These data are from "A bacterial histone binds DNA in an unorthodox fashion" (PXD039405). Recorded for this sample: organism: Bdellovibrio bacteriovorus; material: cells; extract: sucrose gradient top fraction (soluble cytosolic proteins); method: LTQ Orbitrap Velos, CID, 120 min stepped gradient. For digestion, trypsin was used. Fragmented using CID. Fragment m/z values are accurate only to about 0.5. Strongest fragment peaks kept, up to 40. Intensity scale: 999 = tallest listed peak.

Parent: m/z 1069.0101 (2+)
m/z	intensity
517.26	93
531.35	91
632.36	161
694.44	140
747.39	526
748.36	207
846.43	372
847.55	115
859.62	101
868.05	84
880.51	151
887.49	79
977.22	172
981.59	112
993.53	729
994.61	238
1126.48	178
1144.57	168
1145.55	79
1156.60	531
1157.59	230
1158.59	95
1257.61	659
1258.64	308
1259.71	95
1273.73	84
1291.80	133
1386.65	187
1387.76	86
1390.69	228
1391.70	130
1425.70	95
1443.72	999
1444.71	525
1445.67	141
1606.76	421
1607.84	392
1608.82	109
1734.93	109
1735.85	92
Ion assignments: y(4)+ 517.26; b(5)+ 531.35; y(5)+ 632.36; b(6)+ 694.44; y(6)+ 747.39; y(6)+ iso1 748.36; y(7)+ 846.43; y(7)+ iso1 847.55; y(14)++ 868.05; b(8)+ 880.51; y(16)++ 977.22; b(9)+ 981.59; y(8)+ 993.53; y(8)+ iso1 994.61; b(10)-H2O+ 1126.48; b(10)+ 1144.57; b(10)+ iso1 1145.55; y(9)+ 1156.60; y(9)+ iso1 1157.59; y(10)+ 1257.61; y(10)+ iso1 1258.64; y(11)+ 1386.65; y(11)+ iso1 1387.76; b(12)+ 1390.69; b(12)+ iso1 1391.70; y(12)-H2O+ 1425.70; y(12)+ 1443.72; y(12)+ iso1 1444.71; y(13)+ 1606.76; y(13)+ iso1 1607.84; y(14)+ 1734.93; y(14)+ iso1 1735.85
Best hit: LAFAQYGETYFVDDQEIK
Match confidence: 0.99
Competing matches: none
PTMs: none
Intensity explained: 91%
Protein match: Multifunctional fusion protein (rsfS, Q6MGS6)
Location: 61-78
Organism: Bdellovibrio bacteriovorus
Measured neutral mass: 2136.006 Da